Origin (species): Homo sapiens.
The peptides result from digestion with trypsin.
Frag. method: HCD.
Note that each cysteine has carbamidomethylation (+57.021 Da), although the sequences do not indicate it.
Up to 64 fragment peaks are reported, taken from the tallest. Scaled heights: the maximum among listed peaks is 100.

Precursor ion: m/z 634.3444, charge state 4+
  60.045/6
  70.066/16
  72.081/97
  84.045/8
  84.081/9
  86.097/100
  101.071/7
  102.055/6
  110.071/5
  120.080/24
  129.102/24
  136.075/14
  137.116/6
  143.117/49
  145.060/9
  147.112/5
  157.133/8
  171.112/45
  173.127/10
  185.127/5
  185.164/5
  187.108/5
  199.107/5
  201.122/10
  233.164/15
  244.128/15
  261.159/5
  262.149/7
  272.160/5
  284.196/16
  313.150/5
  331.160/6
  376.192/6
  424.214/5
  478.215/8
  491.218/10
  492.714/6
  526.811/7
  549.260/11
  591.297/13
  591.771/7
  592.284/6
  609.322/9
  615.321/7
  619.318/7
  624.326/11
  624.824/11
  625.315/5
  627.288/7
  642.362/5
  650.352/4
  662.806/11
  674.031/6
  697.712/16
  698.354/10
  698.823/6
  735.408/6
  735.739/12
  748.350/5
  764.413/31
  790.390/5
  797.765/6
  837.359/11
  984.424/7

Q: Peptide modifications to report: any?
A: Yes. Modification entry: deamidation on N22.

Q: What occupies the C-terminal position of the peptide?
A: The residue is arginine (R).

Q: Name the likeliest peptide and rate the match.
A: SGVSLAALKKALAAAGYDVEKN(deam)NSR, 0.90; alternatively SGVSLAALKKALAAAGYDVEKNN(deam)SR, 0.10
Same sequence; the site is what is uncertain.

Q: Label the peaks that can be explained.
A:
y2 262.15
y3 376.19
y4 491.22
y5 619.32
y6 748.35
y7^2 424.21
y10^2 591.77
y11^2 627.29
y12^2 662.81
y15^2 790.39
y18^3 650.35
y19^3 674.03
y20^3 697.71
y21^3 735.41
y22^3 764.41
b2 145.06
b3 244.13
b4 331.16
b4-H2O 313.15
a1 60.05
internal-LA-CO 157.13
internal-SL-CO 173.13
internal-LA 185.13
internal-VS 187.11
internal-SL 201.12
internal-SLA 272.16
immonium V 72.08
immonium E-H2O 84.05
immonium K-NH3 84.08
immonium L/I 86.10
immonium E 102.06
immonium Y 136.08
y21^3 13C 735.74